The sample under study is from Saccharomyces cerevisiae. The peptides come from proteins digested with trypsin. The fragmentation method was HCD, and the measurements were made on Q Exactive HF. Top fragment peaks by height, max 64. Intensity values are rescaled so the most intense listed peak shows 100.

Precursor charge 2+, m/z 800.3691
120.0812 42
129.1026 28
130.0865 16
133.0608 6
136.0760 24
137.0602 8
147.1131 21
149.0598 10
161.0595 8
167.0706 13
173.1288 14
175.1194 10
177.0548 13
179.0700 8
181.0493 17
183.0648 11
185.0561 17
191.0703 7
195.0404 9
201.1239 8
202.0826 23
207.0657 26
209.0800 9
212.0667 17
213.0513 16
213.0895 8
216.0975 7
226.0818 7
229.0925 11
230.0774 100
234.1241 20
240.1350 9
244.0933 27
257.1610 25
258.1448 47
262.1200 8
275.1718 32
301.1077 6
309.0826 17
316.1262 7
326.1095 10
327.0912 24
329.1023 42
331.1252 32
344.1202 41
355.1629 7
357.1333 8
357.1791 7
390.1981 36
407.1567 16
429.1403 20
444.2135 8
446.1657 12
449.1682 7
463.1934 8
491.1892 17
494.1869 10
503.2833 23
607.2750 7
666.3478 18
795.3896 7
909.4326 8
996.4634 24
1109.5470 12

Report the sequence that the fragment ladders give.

A precursor at m/z 800.3691 with charge 2+ means a neutral mass of 1598.724 Da.

y ions, from the C-terminus, starting at water plus a proton (19.018):
y1 147.1131: +128.0953 = K
y2 275.1718: +128.0587 = Q
y3 390.1981: +115.0263 = D
y4 503.2833: +113.0852 = L/I
y5 666.3478: +163.0645 = Y
y6 795.3896: +129.0418 = E
y7 909.4326: +114.0430 = N
y8 996.4634: +87.0308 = S
y9 1109.5470: +113.0836 = L/I
Taking the last y ion from MH+ leaves 490.18 = residues left unassigned

Take a proton (1.007) as the start and read the b series from the N-terminus:
b2 230.0774: +229.0701 = maybe D + N; order not shown
b3 344.1202: +114.0428 = N
b4 491.1892: +147.0690 = F

From these steps alone: <229.0701>NFLSNEYLDQK. Each L may be isoleucine.

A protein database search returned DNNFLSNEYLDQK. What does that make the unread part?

229.0701: DN, 229.070 by calculation
Whole peptide: calculated 1598.721 Da, measured 1598.724.

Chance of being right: 0.99
Explained peaks:
* 120.0812 = imm F
* 129.1026 = y1-H2O
* 130.0865 = y1-NH3
* 136.0760 = imm Y
* 147.1131 = y1
* 173.1288 = int LS-CO
* 201.1239 = int LS
* 202.0826 = a2
* 212.0667 = b2-H2O
* 213.0513 = b2-NH3
* 216.0975 = int NE-CO
* 226.0818 = int NE-H2O
* 229.0925 = int NN
* 230.0774 = b2
* 234.1241 = int NF-CO
* 244.0933 = int NE
* 257.1610 = y2-H2O
* 258.1448 = y2-NH3
* 262.1200 = int NF
* 275.1718 = y2
* 316.1262 = a3
* 326.1095 = b3-H2O
* 327.0912 = b3-NH3
* 331.1252 = int SNE
* 344.1202 = b3
* 357.1791 = int LDQ
* 390.1981 = y3
* 407.1567 = int NEY
* 463.1934 = a4
* 491.1892 = b4
* 494.1869 = int SNEY
* 503.2833 = y4
* 666.3478 = y5
* 795.3896 = y6
* 909.4326 = y7
* 996.4634 = y8
* 1109.5470 = y9